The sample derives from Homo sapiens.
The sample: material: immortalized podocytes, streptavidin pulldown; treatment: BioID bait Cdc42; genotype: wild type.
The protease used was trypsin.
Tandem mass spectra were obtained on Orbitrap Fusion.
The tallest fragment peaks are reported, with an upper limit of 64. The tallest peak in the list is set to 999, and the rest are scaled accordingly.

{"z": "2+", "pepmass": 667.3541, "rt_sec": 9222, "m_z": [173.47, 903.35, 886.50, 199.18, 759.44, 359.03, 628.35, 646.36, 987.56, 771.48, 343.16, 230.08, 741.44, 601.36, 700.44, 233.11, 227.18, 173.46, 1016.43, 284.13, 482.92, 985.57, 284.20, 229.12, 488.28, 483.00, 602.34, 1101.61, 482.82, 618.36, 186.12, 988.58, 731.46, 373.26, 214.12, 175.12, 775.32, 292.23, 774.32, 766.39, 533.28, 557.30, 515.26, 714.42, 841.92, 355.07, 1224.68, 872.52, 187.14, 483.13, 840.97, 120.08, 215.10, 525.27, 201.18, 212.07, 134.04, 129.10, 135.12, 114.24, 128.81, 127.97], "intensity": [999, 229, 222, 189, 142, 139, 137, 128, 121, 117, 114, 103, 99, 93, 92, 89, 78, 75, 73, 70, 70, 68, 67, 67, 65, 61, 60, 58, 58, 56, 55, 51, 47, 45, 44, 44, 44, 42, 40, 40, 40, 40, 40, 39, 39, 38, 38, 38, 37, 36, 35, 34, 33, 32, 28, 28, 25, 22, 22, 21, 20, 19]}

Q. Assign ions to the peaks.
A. y1 at 134.04 | y2 at 233.11 | b2 at 227.18 | b3 at 284.20 | b5 at 488.28 | b7 at 646.36 | b8 at 759.44 | b9 at 872.52 | b10 at 987.56 | b11 at 1101.61 | y2-H2O at 215.10 | b6-H2O at 557.30 | b7-H2O at 628.35 | b8-H2O at 741.44 | a2 at 199.18 | a7 at 618.36 | LDN internal at 343.16 | F immonium at 120.08

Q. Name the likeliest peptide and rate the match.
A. LLGFGSALLDNVD
Posterior probability: 0.99

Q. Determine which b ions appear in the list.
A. b2, b3, b5, b7, b8, b9, b10 and b11.

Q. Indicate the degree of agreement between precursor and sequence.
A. Error in ppm: +0.8 (calculated m/z 667.3535).

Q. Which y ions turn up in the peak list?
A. y1 and y2.

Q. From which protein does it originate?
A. AP-2 complex subunit alpha-1 (AP2A1, O95782), residues 908 to 920.